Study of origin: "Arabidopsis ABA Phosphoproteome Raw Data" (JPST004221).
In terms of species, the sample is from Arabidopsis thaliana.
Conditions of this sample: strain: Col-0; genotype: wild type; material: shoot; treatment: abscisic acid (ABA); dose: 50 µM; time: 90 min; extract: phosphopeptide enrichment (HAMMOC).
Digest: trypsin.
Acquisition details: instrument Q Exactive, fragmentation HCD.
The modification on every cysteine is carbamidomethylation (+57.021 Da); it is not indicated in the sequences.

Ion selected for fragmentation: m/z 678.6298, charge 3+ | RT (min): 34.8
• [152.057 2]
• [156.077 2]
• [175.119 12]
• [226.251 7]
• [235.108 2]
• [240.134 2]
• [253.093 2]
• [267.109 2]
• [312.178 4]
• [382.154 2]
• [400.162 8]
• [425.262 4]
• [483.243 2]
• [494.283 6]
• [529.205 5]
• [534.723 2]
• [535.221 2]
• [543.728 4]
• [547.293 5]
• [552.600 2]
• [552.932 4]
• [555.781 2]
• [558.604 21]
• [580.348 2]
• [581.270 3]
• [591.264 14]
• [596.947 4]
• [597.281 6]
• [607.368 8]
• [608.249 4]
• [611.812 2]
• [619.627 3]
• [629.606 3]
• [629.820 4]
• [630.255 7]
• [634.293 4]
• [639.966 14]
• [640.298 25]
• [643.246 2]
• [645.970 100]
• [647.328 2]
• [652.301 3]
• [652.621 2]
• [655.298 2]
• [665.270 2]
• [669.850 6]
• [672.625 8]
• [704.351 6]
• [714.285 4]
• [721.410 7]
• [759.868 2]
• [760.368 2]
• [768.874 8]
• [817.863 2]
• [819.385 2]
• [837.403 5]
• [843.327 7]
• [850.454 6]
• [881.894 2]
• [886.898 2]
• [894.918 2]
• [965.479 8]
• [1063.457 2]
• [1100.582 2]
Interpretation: FDHENAEKDENLS(+79.97)LHR (99%)
Formula: C82H125N26O33P | Backbone bonds with an ion: 14 of 15 | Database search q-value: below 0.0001 | Stretches of unproven order: L12-S13
Interpreted peaks:
y(1) 175.119
a(2) 235.108
DH internal 253.093
HE internal 267.109
y(2) 312.178
b(3)-H2O 382.154
b(3) 400.162
y(3) 425.262
y(8)-H3PO4++ 483.243
y(4)-H3PO4 494.283
b(4) 529.205
b(9)-H2O++ 534.723
b(9)-H2O++ 13C 535.221
b(9)++ 543.728
y(9)-H3PO4++ 547.293
y(14)+++ 591.264
y(5)-H3PO4 607.368
b(10)++ 608.249
y(10)-H3PO4++ 611.812
y(15)+++ 629.606
b(5) 643.246
p-H3PO4+++ 645.970
y(11)-H3PO4++ 647.328
b(11)++ 665.270
p-H2O+++ 672.625
y(12)-H3PO4++ 704.351
b(6) 714.285
y(6)-H3PO4 721.410
y(13)-H3PO4++ 768.874
y(13)++ 817.863
y(6) 819.385
y(14)-H3PO4++ 837.403
b(7) 843.327
y(7)-H3PO4 850.454
y(15)-H3PO4++ 894.918
y(8)-H3PO4 965.479
y(8) 1063.457